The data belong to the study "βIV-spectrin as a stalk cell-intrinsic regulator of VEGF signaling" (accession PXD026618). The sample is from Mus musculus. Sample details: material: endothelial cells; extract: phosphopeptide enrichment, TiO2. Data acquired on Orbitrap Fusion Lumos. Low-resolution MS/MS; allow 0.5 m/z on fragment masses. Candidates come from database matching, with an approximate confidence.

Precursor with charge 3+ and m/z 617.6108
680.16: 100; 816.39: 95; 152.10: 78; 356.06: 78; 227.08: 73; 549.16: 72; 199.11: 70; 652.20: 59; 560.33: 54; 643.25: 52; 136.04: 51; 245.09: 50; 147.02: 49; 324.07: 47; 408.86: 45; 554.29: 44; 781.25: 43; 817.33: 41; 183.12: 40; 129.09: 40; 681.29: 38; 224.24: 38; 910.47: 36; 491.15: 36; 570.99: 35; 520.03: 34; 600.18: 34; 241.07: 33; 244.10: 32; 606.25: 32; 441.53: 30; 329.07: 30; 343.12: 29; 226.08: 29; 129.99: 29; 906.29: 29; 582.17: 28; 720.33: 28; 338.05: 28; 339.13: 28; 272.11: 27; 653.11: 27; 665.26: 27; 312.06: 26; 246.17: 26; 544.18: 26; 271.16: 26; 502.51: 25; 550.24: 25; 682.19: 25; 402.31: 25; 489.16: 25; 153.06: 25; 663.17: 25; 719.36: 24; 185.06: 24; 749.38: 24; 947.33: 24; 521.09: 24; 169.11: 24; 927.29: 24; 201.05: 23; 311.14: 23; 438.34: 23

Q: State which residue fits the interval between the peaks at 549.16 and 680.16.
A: A gap of 131.00 fits methionine (M), residue mass 131.04.

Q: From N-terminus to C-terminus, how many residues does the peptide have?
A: A total of 15 residues.

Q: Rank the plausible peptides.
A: RS(+79.97)PQMPEEPLDMNVK (0.99)

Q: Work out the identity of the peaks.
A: 147.02 [y_1] | 491.15 [y_4] | 606.25 [y_5] | 719.36 [y_6] | 816.39 [y_7] | 408.86 [y_7^2+] | 324.07 [b_2] | 549.16 [b_4] | 680.16 [b_5] | 906.29 [b_7] | 343.12 [y_3-17] | 582.17 [b_5-98] | 663.17 [b_5-17] | 129.09 [a_1 or y_1-18] | 226.08 [b_2-98 or b_4-98^2+] | 652.20 [y_11^2+ or a_5] | 550.24 [b_4 isotope] | 681.29 [b_5 isotope] | 817.33 [y_7 isotope]

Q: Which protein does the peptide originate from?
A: Protein Jade-3 (Jade3, Q6IE82), residues 577 to 591.

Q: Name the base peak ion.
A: The signal at m/z 680.16 is annotated b_5: the first 5 residues (RSPQM), charge 1+.

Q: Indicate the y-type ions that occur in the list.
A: y1, y4, y5, y6 and y7.